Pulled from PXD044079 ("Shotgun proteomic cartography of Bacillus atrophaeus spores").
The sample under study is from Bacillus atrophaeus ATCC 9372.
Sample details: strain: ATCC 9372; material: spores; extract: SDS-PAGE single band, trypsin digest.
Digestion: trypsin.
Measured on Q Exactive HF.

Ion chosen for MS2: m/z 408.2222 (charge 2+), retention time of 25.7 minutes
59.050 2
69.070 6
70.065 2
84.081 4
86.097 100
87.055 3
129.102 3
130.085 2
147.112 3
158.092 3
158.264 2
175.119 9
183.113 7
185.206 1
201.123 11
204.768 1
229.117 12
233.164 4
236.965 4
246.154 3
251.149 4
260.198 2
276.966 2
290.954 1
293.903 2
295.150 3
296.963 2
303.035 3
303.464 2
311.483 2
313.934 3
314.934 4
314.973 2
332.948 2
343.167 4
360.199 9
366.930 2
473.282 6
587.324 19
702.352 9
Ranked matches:
- IDNLNAR [99%]
Chemical formula: C33H58N12O12
Theoretical neutral mass: 814.4297 Da
Mass error: +0.2 ppm
Share of listed intensity explained: 69%
Bond coverage: 6 of 6
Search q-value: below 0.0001
Organism: Bacillus atrophaeus
Labelled peaks: 86.097 is immonium L/I, 87.055 is immonium N, 158.092 is y1-NH3, 175.119 is y1, 201.123 is a2, 229.117 is b2, 246.154 is y2, 360.199 is y3, 473.282 is y4, 587.324 is y5, 702.352 is y6